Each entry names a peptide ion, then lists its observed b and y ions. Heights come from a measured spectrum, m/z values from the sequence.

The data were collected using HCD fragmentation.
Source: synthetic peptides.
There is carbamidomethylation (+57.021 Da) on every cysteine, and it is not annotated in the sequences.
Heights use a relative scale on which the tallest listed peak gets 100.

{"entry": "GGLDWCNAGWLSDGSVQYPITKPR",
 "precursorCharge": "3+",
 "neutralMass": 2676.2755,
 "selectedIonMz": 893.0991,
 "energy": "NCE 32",
 "mz": [175.119, 228.134, 272.172, 343.161, 356.229, 400.267, 437.761, 501.314, 529.241, 623.351, 680.865, 711.451, 724.381, 780.923, 873.962, 874.515, 902.473, 937.992, 995.013, 1002.573, 1075.028, 1101.641, 1168.068, 1188.674, 1225.582, 1245.695, 1360.722, 1447.754, 1560.838],
 "intensity": [15, 21, 33, 18, 15, 9, 5, 20, 16, 8, 5, 100, 15, 11, 7, 40, 20, 12, 7, 33, 12, 8, 8, 7, 8, 18, 10, 26, 9],
 "ion": ["y_1", "b_3", "y_2", "b_4", "y_6²⁺", "y_3", "y_7²⁺", "y_4", "b_5", "y_11²⁺", "y_12²⁺", "y_6", "y_13²⁺", "y_14²⁺", "y_15²⁺", "y_7", "y_16²⁺", "y_17²⁺", "y_18²⁺", "y_8", "y_19²⁺", "y_9", "y_20²⁺", "y_10", "y_21²⁺", "y_11", "y_12", "y_13", "y_14"]}

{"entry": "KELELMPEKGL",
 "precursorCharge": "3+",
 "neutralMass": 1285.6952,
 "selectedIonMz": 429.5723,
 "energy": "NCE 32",
 "mz": [132.102, 258.145, 272.160, 317.218, 371.229, 446.261, 500.271, 543.314, 613.356],
 "intensity": [40, 14, 42, 51, 24, 16, 25, 100, 77],
 "ion": ["y_1", "b_2", "y_5²⁺", "y_3", "b_3", "y_4", "b_4", "y_5", "b_5"]}

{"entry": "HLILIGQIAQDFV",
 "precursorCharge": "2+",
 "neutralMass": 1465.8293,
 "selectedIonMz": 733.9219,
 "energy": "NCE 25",
 "mz": [118.086, 251.150, 265.155, 364.234, 380.182, 388.245, 444.787, 477.318, 480.305, 508.240, 579.277, 590.402, 601.848, 675.382, 775.482, 877.441, 888.567, 959.604, 1087.662, 1202.689],
 "intensity": [15, 12, 100, 12, 14, 7, 19, 27, 23, 16, 11, 47, 42, 77, 55, 11, 59, 30, 21, 41],
 "ion": ["y_1", "b_2", "y_2", "b_3", "y_3", "b_7²⁺", "b_8²⁺", "b_4", "b_9²⁺", "y_4", "y_5", "b_5", "b_11²⁺", "b_12²⁺", "b_7", "y_8", "b_8", "b_9", "b_10", "b_11"]}